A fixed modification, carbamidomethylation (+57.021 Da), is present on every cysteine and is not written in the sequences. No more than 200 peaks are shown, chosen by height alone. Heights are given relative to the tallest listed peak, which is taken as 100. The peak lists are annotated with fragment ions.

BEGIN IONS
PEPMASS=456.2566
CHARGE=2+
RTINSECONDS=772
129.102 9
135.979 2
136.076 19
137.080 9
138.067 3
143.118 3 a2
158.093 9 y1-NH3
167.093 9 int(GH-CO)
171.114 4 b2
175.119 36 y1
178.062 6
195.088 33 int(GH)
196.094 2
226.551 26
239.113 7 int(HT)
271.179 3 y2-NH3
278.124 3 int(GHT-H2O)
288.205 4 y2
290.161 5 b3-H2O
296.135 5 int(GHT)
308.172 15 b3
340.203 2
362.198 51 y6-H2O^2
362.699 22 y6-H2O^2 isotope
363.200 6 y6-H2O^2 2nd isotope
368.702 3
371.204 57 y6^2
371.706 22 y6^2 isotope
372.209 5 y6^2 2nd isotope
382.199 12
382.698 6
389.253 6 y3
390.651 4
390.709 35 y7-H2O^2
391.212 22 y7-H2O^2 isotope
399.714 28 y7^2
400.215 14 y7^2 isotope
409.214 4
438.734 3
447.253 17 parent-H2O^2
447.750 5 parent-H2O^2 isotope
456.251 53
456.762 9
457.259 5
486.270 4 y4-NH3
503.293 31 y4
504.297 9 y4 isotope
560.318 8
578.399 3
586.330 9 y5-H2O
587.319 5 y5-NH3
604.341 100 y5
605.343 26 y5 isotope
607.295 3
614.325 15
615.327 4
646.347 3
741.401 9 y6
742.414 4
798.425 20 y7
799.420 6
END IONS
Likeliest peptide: LGHTNTLR (0.99)
Theoretical neutral mass: 910.4985 Da
Explained intensity: 74%
Cleavages seen: 7 of 7
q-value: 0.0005
Measured neutral mass: 910.499 Da

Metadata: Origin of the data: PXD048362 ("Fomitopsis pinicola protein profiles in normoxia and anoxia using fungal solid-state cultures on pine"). Origin (species): Fomitopsis pinicola. Digestion: trypsin. Spectra from Orbitrap Exploris 480.